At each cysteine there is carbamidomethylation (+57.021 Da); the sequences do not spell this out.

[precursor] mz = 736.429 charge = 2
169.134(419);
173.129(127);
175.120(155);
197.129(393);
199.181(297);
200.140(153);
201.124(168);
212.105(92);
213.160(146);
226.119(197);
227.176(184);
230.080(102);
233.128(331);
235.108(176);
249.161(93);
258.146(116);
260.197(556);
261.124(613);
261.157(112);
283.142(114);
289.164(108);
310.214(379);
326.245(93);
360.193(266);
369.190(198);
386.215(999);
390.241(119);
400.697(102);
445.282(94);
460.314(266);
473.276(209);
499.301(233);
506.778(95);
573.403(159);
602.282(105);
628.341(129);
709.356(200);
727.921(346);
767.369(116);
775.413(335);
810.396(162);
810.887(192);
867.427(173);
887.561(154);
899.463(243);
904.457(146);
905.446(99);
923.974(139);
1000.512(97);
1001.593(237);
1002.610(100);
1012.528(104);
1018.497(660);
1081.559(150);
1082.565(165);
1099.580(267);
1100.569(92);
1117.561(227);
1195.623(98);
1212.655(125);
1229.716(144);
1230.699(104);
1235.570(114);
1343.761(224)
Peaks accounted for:
226.12  b(2)-NH3
260.20  y(2)
400.70  b(7)^2+
460.31  y(4)
506.78  b(9)^2+
573.40  y(5)
727.92  parent-NH3^2+
887.56  y(8)
899.46  b(8)
1001.59  y(9)
1081.56  b(10)-H2O
1082.57  b(10)-NH3
1099.58  b(10)
1195.62  b(11)-NH3
1212.66  b(11)
1229.72  y(11)
1343.76  y(12)
Peptide: KNDLNNTVLSILK (prob. 0.99)
PTMs: none; Monoisotopic mass: 1470.8406 Da; Intensity explained: 27%; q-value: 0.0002; Neutral mass: 1470.843 Da; Residues whose order the peaks leave open: D3-L4, N6-T7, L12-K13

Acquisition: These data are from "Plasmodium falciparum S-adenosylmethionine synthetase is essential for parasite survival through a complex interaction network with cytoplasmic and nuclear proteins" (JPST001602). Conditions of this sample: organism: Plasmodium falciparum; strain: NF54; extract: streptavidin pull-down of biotinylated proteins; method: nanoLC-MS/MS Orbitrap Exploris 480 DDA positive mode. Proteins were digested with trypsin. Fragment ions were generated by HCD.